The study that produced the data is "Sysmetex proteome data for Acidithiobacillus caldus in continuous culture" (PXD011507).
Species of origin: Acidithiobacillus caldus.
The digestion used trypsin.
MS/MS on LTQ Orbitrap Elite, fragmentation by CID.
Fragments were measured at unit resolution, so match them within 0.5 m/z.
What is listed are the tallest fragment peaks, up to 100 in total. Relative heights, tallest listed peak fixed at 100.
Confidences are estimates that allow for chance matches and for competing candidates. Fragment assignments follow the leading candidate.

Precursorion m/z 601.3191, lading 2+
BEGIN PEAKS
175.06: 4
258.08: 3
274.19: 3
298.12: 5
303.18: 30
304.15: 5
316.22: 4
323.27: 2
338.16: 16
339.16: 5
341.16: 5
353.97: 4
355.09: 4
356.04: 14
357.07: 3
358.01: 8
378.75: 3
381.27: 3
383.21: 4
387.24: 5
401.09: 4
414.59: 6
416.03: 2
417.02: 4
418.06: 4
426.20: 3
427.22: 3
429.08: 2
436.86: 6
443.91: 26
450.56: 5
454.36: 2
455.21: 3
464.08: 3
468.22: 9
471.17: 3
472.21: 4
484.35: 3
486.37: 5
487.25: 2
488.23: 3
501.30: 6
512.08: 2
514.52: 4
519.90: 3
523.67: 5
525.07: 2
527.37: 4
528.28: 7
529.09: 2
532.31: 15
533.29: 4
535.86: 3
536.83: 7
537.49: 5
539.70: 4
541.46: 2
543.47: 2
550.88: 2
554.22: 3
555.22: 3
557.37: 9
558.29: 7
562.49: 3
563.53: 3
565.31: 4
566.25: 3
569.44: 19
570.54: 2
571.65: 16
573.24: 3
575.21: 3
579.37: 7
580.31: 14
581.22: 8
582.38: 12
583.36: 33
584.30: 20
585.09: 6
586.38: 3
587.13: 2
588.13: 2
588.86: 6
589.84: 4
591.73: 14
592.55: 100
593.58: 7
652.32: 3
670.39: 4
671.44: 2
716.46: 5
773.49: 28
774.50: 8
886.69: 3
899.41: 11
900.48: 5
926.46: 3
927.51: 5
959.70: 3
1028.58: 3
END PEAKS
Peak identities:
* 175.06 = y1 +R
* 303.18 = y2 +K
* 532.31 = y5 +GGD
* 716.46 = y7 +LA
* 773.49 = y8 +G
* 443.91 = y9^2+ +I
* 316.22 = b3 +EAD
* 486.37 = b5 +IG
* 670.39 = b7 +LA
* 899.41 = b10 +GGD
* 298.12 = b3-H2O
* 468.22 = b5-H2O
* 652.32 = b7-H2O
* 592.55 = p-H2O^2+
* 533.29 = y5 13C
* 671.44 = b7 13C
* 774.50 = y8 13C
* 900.48 = b10 13C
Ranked matches:
- EADIGLAGGDKR (confidence 0.90)
Molecular formula: C49H84N16O19
Calculated mass: 1200.6099 Da
Cleavages seen: 6 of 11
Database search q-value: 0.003
Precursor neutral mass: 1200.624 Da
Residues the ladder does not order: E1-D3, L6-A7, G8-D10